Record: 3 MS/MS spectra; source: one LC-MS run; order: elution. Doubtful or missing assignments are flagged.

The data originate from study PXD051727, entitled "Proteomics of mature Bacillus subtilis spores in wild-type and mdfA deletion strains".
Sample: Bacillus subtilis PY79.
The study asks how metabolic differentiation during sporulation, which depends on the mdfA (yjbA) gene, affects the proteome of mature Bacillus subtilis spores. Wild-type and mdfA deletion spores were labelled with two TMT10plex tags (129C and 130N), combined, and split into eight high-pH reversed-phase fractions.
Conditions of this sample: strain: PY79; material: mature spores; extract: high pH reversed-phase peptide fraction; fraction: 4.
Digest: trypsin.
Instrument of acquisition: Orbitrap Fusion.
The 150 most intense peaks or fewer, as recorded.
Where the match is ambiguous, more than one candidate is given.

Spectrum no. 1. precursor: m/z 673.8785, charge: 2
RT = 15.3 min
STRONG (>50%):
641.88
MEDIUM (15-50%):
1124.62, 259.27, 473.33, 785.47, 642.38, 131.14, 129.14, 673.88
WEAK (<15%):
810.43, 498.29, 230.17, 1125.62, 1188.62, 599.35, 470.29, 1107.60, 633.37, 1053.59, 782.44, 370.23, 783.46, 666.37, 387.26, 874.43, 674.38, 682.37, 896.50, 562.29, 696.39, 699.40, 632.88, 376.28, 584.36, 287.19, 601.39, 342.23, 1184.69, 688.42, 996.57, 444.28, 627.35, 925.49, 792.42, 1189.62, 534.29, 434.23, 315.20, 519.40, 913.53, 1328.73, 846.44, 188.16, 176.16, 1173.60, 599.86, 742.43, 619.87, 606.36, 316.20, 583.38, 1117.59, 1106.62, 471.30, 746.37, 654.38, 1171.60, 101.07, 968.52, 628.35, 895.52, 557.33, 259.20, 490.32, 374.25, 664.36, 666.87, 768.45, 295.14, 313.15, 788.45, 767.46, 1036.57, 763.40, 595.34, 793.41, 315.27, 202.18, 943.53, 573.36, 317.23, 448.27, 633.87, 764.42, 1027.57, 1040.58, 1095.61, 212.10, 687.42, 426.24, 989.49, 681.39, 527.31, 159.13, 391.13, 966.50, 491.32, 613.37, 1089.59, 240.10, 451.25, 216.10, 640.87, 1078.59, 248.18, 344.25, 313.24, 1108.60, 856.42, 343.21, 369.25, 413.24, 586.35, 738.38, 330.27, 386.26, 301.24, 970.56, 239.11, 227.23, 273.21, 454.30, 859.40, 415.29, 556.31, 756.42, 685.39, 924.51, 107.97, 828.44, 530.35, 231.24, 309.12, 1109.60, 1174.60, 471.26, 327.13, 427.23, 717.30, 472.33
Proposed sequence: [TMT6plex]-GELANC[Carbamidomethyl]PK[TMT6plex]
Confidence: possible
Observed mass: 1345.742 Da
Fragment matches: {"129.14": "reporter ion", "131.14": "reporter ion", "230.17": "whole tag", "259.20": "a(1)", "287.19": "b(1)", "376.28": "y(1)", "473.33": "y(2)", "673.88": "p++", "674.38": "p++ isotope", "696.39": "b(5)-H2O", "846.44": "a(6)", "856.42": "b(6)-H2O", "874.43": "b(6)"}

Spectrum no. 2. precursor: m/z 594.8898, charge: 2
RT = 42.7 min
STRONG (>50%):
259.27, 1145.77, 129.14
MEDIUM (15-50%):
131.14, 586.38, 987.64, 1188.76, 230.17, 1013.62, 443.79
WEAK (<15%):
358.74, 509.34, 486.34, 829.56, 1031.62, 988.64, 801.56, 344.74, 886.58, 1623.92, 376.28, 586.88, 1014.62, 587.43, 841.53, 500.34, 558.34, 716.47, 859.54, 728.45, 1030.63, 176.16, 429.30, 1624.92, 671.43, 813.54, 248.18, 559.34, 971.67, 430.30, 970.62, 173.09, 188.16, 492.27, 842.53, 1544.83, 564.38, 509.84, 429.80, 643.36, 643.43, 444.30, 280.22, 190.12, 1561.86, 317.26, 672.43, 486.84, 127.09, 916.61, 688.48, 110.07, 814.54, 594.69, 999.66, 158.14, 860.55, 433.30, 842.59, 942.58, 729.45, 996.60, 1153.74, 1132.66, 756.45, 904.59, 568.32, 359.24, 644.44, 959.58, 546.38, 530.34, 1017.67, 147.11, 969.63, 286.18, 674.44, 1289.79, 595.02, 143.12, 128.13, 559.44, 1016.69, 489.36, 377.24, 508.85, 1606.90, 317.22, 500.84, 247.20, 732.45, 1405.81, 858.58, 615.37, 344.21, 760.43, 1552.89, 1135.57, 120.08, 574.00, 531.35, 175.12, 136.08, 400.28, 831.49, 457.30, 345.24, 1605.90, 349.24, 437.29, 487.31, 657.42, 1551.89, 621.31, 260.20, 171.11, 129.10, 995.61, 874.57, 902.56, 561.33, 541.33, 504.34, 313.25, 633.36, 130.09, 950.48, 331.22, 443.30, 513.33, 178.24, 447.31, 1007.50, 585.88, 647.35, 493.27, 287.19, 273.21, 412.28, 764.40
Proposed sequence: [TMT6plex]-TAIAGGIK[TMT6plex]
Confidence: possible
Observed mass: 1187.765 Da
Fragment matches: {"128.13": "reporter ion", "129.14": "reporter ion", "131.14": "reporter ion", "230.17": "whole tag", "331.22": "b(1)", "376.28": "y(1)", "489.36": "y(2)", "546.38": "y(3)", "585.88": "p-H2O++", "586.38": "b(4)", "657.42": "y(5)-NH3", "674.44": "y(5)", "841.53": "y(7)-NH3", "842.53": "y(7)-NH3 isotope", "858.58": "y(7)"}

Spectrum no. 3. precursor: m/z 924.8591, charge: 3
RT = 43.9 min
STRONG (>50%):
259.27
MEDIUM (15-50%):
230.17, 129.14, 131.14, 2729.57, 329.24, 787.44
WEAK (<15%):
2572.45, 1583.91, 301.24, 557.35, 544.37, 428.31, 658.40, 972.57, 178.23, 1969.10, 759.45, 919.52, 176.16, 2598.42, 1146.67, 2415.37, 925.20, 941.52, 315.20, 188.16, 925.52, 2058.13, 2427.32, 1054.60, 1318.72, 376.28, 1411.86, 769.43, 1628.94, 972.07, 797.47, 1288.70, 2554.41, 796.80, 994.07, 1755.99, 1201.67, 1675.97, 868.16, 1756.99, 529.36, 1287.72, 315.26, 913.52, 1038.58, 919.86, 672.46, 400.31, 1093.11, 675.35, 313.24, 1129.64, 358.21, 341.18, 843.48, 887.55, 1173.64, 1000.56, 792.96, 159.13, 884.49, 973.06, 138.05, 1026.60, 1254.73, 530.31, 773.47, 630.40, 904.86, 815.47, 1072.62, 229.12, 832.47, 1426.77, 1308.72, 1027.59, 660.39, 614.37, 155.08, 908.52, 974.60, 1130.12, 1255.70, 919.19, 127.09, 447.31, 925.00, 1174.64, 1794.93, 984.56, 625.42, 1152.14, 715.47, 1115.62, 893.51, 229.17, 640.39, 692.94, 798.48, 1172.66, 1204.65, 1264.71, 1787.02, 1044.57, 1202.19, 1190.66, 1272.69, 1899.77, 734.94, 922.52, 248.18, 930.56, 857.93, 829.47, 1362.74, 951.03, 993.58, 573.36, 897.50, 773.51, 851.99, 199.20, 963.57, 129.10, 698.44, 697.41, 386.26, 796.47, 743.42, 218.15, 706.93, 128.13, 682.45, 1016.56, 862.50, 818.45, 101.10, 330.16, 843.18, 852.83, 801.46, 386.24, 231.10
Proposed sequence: no reliable match
Observed mass: 2771.555 Da